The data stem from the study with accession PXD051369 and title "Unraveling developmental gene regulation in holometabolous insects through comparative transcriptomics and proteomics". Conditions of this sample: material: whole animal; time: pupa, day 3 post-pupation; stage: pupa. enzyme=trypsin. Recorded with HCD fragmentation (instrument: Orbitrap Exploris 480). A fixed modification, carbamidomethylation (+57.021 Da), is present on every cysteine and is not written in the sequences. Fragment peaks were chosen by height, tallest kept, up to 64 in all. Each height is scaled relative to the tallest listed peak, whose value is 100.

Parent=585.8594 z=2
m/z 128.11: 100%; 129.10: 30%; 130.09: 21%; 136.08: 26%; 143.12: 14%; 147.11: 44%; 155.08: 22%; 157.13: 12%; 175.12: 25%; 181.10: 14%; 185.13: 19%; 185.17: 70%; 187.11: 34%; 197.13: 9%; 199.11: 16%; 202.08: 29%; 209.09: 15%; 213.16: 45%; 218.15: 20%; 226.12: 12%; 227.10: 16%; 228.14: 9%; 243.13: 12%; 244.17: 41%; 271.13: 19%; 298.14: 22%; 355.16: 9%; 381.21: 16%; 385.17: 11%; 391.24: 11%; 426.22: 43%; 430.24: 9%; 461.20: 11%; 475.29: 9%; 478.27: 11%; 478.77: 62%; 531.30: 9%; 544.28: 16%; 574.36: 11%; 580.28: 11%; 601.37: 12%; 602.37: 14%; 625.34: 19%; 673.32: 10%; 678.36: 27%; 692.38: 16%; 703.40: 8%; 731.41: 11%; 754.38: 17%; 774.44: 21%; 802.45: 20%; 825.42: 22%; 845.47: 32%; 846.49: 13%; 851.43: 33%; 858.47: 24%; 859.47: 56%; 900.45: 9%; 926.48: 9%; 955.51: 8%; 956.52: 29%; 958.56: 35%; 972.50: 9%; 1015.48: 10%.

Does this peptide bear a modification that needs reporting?
No, nothing to report.

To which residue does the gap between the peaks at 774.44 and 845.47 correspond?
Gap: 71.03 | Match: alanine (A) | Residue mass: 71.04

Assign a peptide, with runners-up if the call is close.
LVLAAEVQSLK - very high, 99%

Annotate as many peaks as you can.
a(2)	185.17
b(2)	213.16
y(1)	147.11
y(9)	958.56
y(8)	845.47
y(1)-H2O	129.10
y(7)	774.44
y(1)-NH3	130.09
y(5)	574.36
y(4)	475.29
y(6)	703.40

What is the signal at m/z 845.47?
It is y(8) at m/z 845.47: the last 8 residues (AAEVQSLK), charge 1+.